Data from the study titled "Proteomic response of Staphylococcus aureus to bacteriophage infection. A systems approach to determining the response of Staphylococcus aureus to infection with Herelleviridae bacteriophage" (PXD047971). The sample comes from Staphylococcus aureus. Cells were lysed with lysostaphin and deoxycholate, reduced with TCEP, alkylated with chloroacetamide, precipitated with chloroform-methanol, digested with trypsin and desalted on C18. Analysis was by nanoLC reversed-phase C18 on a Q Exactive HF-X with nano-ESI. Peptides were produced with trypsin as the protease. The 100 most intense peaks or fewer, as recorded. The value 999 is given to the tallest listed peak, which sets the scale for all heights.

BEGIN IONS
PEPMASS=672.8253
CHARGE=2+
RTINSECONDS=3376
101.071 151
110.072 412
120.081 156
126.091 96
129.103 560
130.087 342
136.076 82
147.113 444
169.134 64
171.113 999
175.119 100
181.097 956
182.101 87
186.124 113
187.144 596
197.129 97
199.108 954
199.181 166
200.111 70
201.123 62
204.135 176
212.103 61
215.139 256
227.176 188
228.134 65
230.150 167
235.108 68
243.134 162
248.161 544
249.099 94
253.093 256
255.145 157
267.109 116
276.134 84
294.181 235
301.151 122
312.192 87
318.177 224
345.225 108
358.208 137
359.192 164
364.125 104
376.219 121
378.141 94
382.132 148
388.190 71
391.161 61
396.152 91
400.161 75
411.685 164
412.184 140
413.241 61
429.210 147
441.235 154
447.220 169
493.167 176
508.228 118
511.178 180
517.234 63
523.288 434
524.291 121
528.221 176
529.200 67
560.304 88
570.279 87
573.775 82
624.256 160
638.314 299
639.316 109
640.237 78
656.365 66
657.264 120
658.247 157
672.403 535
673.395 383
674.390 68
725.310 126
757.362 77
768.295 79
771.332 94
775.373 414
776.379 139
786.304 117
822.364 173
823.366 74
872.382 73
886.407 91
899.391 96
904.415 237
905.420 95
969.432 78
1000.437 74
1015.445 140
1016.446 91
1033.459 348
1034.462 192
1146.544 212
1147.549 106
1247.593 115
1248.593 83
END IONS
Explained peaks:
147.113,y1 +K
248.161,y2 +T
376.219,y3 +Q
523.288,y4 +F
638.314,y5 +D
775.373,y6 +H
388.190,y6++
904.415,y7 +E
1033.459,y8 +E
517.234,y8++
1146.544,y9 +I
573.775,y9++
1247.593,y10 +T
199.108,b2 +PT
312.192,b3 +I
441.235,b4 +E
570.279,b5 +E
822.364,b7 +HD
411.685,b7++
969.432,b8 +F
129.103,y1-H2O
130.087,y1-NH3
230.150,y2-H2O
358.208,y3-H2O
359.192,y3-NH3
757.362,y6-H2O
886.407,y7-H2O
1015.445,y8-H2O
508.228,y8-H2O++
181.097,b2-H2O
294.181,b3-H2O
171.113,a2
413.241,a4
187.144,internal-TI-CO
197.129,internal-TI-H2O
215.139,internal-TI
243.134,internal-IE
249.099,internal-EH-H2O
253.093,internal-HD
267.109,internal-EH
276.134,internal-FQ
378.141,internal-EEH-H2O
391.161,internal-DFQ
396.152,internal-EEH
400.161,internal-HDF
511.178,internal-EEHD
528.221,internal-HDFQ
101.071,Imm-Q
110.072,Imm-H
120.081,Imm-F
182.101,b2-H2O isotope
200.111,b2 isotope
412.184,b7++ isotope
524.291,y4 isotope
639.316,y5 isotope
776.379,y6 isotope
823.366,b7 isotope
905.420,y7 isotope
1016.446,y8-H2O isotope
1034.462,y8 isotope
1147.549,y9 isotope
1248.593,y10 isotope
Match: PTIEEHDFQTK
Reliability: 0.99
Calculated monoisotopic mass: 1343.6357 Da
Precursor mass error: +0.2 ppm
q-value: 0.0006
Taxon: Staphylococcus aureus
Neutral mass: 1343.636 Da
Termini: one end was not made by the enzyme